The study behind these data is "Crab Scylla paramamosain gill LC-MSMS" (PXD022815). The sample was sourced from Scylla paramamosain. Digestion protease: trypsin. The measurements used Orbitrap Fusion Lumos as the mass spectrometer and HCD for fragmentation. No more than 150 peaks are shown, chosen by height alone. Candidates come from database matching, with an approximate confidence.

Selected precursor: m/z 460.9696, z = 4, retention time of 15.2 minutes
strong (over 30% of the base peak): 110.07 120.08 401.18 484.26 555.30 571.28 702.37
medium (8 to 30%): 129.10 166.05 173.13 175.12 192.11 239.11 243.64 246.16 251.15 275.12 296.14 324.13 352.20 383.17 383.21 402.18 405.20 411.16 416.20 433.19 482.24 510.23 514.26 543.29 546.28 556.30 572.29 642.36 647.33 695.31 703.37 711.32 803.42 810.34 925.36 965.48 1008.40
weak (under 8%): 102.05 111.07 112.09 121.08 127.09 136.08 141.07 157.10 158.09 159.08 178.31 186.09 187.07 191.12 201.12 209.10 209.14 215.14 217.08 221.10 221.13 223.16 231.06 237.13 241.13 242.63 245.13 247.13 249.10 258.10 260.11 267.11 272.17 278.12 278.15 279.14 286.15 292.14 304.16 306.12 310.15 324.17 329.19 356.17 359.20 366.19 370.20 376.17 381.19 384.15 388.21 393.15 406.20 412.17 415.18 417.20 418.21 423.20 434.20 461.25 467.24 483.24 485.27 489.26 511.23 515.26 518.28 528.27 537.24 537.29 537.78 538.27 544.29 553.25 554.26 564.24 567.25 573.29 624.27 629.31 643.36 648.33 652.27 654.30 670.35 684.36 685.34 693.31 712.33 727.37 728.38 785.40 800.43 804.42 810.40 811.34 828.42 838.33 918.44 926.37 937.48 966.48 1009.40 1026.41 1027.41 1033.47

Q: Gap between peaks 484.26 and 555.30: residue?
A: The gap is 71.04, which matches alanine (A), residue mass 71.04.

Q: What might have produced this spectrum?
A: ISGEHVGGADDTFATHAR - almost certain

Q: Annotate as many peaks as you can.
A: 102.05 = immonium E; 110.07 = immonium H; 111.07 = immonium H isotope; 112.09 = immonium R-NH3; 120.08 = immonium F; 121.08 = immonium F isotope; 158.09 = y1-NH3; 173.13 = a2; 175.12 = y1; 186.09 = int. GGA; 192.11 = y3^2+; 201.12 = b2; 242.63 = y4^2+; 246.16 = y2; 278.15 = y5^2+; 292.14 = int. ATH-H2O; 306.12 = int. GEH-H2O; 310.15 = int. ATH; 324.13 = int. GEH; 366.19 = y3-NH3; 381.19 = int. ATHA; 383.21 = y3; 411.16 = int. SGEH; 412.17 = int. SGEH isotope; 423.20 = int. GEHV; 467.24 = y4-NH3; 484.26 = y4; 485.27 = y4 isotope; 537.29 = y5-H2O; 538.27 = y5-NH3; 555.30 = y5; 556.30 = y5 isotope; 684.36 = y6-H2O; 685.34 = y6-NH3; 702.37 = y6; 703.37 = y6 isotope; 785.40 = y7-H2O; 803.42 = y7; 804.42 = y7 isotope; 918.44 = y8; 1033.47 = y9